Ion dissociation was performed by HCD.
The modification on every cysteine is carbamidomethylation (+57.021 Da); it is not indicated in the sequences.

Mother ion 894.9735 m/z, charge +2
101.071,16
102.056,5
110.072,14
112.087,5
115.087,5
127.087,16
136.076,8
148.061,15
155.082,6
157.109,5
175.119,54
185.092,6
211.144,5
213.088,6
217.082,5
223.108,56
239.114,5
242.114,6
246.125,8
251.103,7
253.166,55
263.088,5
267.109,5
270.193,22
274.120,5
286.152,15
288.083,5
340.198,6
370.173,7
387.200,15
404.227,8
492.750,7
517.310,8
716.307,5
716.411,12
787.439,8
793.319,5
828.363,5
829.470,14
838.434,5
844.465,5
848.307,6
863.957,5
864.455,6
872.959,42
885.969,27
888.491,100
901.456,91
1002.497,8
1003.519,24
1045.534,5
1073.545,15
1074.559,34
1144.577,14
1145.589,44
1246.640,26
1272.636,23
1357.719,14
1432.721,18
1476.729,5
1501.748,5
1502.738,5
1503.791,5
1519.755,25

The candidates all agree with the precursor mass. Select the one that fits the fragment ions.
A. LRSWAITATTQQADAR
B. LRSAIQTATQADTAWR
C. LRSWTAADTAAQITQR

C fits best. Matched b and y ions by option: 7 for A, 6 for B and 19 for C.

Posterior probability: 99%
Fragment matches: immonium Q (101.07) | immonium R-NH3 (112.09) | y1-H2O (157.11) | y1 (175.12) | internal DT (217.08) | internal SW-CO (246.13) | b2-NH3 (253.17) | b2 (270.19) | internal SW (274.12) | y2-NH3 (286.15) | b3-NH3 (340.20) | y3-NH3 (387.20) | y3 (404.23) | b9-H2O 2+ (492.75) | y4 (517.31) | y6 (716.41) | y7 (787.44) | y15 2+ (838.43) | precursor-H2O 2+ (885.97) | y8 (888.49) | b8 (901.46) | b9 (1002.50) | y9 (1003.52) | b10 (1073.55) | y10 (1074.56) | b11 (1144.58) | y11 (1145.59) | y12 (1246.64) | b12 (1272.64) | y13 (1432.72) | y14-H2O (1501.75) | y14-NH3 (1502.74) | y14 (1519.76)